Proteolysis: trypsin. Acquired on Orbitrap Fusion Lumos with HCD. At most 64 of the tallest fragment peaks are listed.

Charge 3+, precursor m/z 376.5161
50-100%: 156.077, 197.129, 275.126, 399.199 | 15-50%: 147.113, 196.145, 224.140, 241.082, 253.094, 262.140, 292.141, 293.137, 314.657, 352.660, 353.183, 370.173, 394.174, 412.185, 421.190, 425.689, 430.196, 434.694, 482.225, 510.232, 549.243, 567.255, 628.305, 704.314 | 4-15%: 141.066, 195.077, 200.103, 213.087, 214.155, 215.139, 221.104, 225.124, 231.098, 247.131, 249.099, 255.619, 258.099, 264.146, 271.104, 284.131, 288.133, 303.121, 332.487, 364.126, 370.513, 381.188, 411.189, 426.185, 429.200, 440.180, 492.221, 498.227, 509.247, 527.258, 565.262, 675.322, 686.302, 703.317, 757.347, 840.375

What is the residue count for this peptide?
9 residues.

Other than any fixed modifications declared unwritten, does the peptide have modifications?
No, nothing to report.

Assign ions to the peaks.
147.113 -> y(1); 262.140 -> y(2); 399.199 -> y(3); 200.103 -> y(3)++; 527.258 -> y(4); 628.305 -> y(5); 314.657 -> y(5)++; 757.347 -> y(6); 381.188 -> y(3)-H2O; 509.247 -> y(4)-H2O; 510.232 -> y(4)-NH3; 255.619 -> y(4)-NH3++; 370.173 -> y(6)-H2O++; 434.694 -> y(7)-H2O++; 224.140 -> b(2)-H2O; 225.124 -> b(2)-NH3; 353.183 -> b(3)-H2O; 482.225 -> b(4)-H2O; 214.155 -> a(2); 370.513 -> prec-H2O+++

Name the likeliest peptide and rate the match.
QLEETQHDK, probability 0.99

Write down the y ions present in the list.
y1, y2, y3, y4, y5 and y6.

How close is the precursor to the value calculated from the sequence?
Computed m/z 376.5158, giving +0.9 ppm error.

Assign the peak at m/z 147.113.
The ion at m/z 147.113 is y(1), corresponding to the last residue (K), charge 1+.

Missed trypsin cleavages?
No, none.